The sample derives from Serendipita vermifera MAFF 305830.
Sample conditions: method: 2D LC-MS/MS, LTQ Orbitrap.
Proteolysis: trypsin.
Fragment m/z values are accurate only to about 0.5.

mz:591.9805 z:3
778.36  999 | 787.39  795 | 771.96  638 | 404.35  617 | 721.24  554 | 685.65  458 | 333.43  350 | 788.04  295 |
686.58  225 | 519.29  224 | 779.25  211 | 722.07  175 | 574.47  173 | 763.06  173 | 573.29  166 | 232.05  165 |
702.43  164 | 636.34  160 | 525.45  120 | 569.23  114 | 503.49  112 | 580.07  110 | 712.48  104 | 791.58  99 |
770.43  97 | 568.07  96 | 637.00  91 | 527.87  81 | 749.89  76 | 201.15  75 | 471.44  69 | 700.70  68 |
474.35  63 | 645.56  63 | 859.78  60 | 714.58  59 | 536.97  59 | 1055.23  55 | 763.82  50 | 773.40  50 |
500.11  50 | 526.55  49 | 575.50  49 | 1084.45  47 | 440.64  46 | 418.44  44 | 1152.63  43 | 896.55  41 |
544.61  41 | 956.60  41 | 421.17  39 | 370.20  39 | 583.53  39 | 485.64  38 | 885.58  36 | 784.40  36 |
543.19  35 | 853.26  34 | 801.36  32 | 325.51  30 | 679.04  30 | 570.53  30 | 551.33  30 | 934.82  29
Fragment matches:
232.05: y2
333.43: y3
404.35: y4
503.49: y5
574.47: y6
645.56: y7
702.43: y8
773.40: y9
787.39: y17²⁺
201.15: b2
474.35: b4
536.97: b11²⁺
636.34: b14²⁺
721.24: b16²⁺
771.96: b17²⁺
770.43: b7-H2O
527.87: b11-H2O²⁺
712.48: b16-H2O²⁺
763.06: b17-H2O²⁺
791.58: b18-H2O²⁺
685.65: y16-H2O²⁺ or b15²⁺
575.50: y6 13C
Best match: SIWSINSAAAAGAAVATGR
Chance of being right: 99%
Mods: none | Share of listed intensity explained: 55% | Bond coverage: 10 of 18 | Organism: Serendipita vermifera | Neutral mass: 1772.920 Da | Order not fixed by the main ion series: S1-I2, W3-S4, I5-A10, G18-R19